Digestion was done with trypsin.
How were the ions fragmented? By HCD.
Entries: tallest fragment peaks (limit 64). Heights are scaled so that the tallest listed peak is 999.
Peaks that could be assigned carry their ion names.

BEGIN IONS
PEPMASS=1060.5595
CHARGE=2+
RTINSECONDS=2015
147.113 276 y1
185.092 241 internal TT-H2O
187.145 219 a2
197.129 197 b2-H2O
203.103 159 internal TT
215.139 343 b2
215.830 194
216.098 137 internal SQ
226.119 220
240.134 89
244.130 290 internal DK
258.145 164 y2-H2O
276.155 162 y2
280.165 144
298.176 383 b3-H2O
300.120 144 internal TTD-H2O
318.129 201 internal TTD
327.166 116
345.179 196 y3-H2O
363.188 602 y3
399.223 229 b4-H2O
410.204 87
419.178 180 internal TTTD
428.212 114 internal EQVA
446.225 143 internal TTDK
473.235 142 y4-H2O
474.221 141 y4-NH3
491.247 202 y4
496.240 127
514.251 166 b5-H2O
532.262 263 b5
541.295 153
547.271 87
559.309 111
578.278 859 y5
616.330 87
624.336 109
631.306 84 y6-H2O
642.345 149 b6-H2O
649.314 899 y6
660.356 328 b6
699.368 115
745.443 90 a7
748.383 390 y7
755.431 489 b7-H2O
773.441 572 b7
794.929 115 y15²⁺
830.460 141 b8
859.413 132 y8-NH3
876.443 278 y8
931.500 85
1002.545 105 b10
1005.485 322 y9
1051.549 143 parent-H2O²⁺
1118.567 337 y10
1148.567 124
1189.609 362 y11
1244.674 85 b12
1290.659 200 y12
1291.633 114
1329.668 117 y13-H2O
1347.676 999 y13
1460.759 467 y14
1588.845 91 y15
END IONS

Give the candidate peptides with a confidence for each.
ITTTDKLGTALEQVASQSEK
Confidence in the match: high

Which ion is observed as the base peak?
Assignment for m/z 1347.676: y13, i.e. the last 13 residues (GTALEQVASQSEK), charge 1+.

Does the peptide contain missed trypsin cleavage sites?
The chain stayed uncut after K6, which makes 1.

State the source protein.
Antigen 6 (Adama6, Q24901), residues 35 to 54 (other genes whose proteins hold it: 2).